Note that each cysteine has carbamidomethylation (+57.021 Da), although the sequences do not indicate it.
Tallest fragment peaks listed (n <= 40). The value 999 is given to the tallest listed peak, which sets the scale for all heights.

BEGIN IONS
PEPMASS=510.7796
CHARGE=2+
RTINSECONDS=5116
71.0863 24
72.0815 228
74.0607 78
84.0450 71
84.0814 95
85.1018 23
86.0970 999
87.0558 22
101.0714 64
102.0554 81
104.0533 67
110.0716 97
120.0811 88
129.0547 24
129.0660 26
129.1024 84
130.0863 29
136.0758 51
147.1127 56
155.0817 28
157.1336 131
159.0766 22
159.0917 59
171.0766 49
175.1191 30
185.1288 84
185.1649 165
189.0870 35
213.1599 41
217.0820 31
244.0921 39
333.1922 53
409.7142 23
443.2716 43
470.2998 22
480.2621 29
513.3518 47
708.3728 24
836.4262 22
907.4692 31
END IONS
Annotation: 147.11 -> y1 +K | 333.19 -> y2 +W | 480.26 -> y3 +F | 708.37 -> y5 +DI | 836.43 -> y6 +Q | 907.47 -> y7 +A | 185.13 -> b2 +IA | 129.10 -> y1-H2O | 130.09 -> y1-NH3 | 409.71 -> y6-H2O^2+ | 157.13 -> a2 | 244.09 -> internal QD | 84.05 -> imm(Q-NH3) | 84.08 -> imm(K-NH3) | 86.10 -> imm(L/I) | 101.07 -> imm(Q) | 120.08 -> imm(F) | 159.09 -> imm(W)
Interpretation: IAQDIFWK - 99%
Mods: none | Chemical formula: C50H73N11O12 | Mass error: +0.6 ppm | Share of listed intensity explained: 62% | Organism: Nematostella vectensis | Precursor neutral mass: 1019.545 Da

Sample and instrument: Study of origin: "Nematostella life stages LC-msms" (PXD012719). The sample was prepared from Nematostella vectensis. Proteolytic enzyme: trypsin. The measurements used Q Exactive as the mass spectrometer and HCD for fragmentation.